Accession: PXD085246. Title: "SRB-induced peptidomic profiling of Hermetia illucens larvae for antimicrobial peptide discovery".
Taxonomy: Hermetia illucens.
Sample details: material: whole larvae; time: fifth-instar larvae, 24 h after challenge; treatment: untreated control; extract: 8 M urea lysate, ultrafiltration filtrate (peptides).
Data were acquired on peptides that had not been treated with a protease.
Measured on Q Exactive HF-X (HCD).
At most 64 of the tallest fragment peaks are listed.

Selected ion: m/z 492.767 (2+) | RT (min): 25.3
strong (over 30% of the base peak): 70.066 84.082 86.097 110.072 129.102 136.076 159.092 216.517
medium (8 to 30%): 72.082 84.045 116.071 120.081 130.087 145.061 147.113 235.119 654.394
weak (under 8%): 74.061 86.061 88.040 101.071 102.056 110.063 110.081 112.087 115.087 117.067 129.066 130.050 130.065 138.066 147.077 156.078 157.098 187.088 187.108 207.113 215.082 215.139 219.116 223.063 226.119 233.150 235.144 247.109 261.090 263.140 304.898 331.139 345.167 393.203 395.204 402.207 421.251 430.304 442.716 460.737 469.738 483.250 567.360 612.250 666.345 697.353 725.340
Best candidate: SGWSHGLIK (99%)
PTMs: none | Theoretical neutral mass: 983.5189 Da | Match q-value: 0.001 | Neutral mass: 983.519 Da | Order not shown by the fragments: S1-G2
Fragment annotation: imm. K-NH3 84.082 | imm. L/I 86.097 | imm. H 110.072 | a(2) 117.067 | y(1)-H2O 129.102 | y(1)-NH3 130.087 | b(2) 145.061 | y(1) 147.113 | imm. W 159.092 | b(3) 331.139 | int(SHGL) 395.204 | y(4) 430.304 | y(5) 567.360 | b(6) 612.250 | y(6) 654.394 | b(7) 725.340